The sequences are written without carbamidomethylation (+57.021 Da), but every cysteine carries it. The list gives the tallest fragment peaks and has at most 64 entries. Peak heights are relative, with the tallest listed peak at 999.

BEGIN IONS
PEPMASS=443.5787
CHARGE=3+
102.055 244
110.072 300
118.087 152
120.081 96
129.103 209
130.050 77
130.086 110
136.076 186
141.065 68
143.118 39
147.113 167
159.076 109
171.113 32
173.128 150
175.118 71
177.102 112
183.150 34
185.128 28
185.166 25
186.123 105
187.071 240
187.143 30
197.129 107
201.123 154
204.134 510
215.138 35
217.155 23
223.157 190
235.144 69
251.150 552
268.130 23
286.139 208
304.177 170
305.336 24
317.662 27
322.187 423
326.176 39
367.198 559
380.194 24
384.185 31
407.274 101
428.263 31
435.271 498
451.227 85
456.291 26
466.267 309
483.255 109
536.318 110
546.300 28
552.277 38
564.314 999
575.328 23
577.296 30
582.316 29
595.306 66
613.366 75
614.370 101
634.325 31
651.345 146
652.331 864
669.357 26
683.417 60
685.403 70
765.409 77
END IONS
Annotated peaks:
- y(1), 147.113
- y(2), 204.134
- y(3), 367.198
- y(4), 466.267
- y(5), 595.306
- y(6), 652.331
- y(7), 765.409
- b(2), 251.150
- b(3), 322.187
- b(4), 435.271
- b(5), 564.314
- y(1)-H2O, 129.103
- y(1)-NH3, 130.086
- y(2)-H2O, 186.123
- y(5)-H2O, 577.296
- y(6)-H2O, 634.325
- y(6)-H2O++, 317.662
- b(3)-H2O, 304.177
- b(5)-H2O, 546.300
- a(2), 223.157
- a(4), 407.274
- a(5), 536.318
- internal IG-CO, 143.118
- internal GE-CO, 159.076
- internal IG, 171.113
- internal LA, 185.128
- internal GE, 187.071
- internal GEV-H2O, 268.130
- internal GEV, 286.139
- imm E, 102.055
- imm H, 110.072
- imm Y, 136.076
Assignment: HLALEIGEVYGK (prob. 99%)
Chemical formula: C61H97N15O18
Precursor error: +0.5 ppm
Intensity explained: 78%
Neutral mass: 1327.714 Da

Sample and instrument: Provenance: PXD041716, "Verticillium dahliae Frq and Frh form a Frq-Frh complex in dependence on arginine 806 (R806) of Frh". Species: Verticillium dahliae JR2. Sample details: strain: JR2; material: mycelium; medium: simulated xylem medium; time: 2 days; extract: GFP pull-down eluate. Peptides were generated by digestion with trypsin. Data acquired on Q Exactive HF. The peak lists were processed by MaxQuant, which moves fragments of known charge to their 1+ m/z.